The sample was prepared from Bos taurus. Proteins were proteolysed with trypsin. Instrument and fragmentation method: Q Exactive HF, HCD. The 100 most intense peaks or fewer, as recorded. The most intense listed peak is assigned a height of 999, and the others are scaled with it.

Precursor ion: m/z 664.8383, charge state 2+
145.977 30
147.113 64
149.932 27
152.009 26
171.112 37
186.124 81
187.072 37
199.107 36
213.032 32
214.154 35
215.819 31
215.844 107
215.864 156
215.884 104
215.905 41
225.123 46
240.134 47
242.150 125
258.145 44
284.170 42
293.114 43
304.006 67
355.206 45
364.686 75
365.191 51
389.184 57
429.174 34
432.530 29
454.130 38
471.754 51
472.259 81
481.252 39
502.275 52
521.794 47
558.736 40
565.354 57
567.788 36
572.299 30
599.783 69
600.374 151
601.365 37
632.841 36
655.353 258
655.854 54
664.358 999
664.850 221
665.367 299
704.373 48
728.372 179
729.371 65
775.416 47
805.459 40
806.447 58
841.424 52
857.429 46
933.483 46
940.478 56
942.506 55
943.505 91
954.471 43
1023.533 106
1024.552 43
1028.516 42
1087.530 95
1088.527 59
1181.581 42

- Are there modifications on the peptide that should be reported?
  Yes. To report: oxidation on M3 and oxidation on M6.

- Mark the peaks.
  y1 +K 147.113
y2 +H 284.170
y3 +A 355.206
y5 +PL 565.354
y7 +EM[+15.9949] 841.424
y8 +V 940.478
y9 +M[+15.9949] 1087.530
b2 +LQ 242.150
b3 +M[+15.9949] 389.184
y9-CH4SO 1023.533
y10-NH3^2 599.783
b2-NH3 225.123
a2 214.154
parent-CH4SO^2 632.841
y9 iso1 1088.527

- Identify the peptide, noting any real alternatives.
  LQM[+15.9949]VEM[+15.9949]PLAHK [confident, 99%]

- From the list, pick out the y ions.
  y1, y2, y3, y5, y7, y8 and y9.

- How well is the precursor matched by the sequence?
  The computed m/z is 664.8387; the error is therefore -0.6 ppm.

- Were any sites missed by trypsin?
  No site was missed.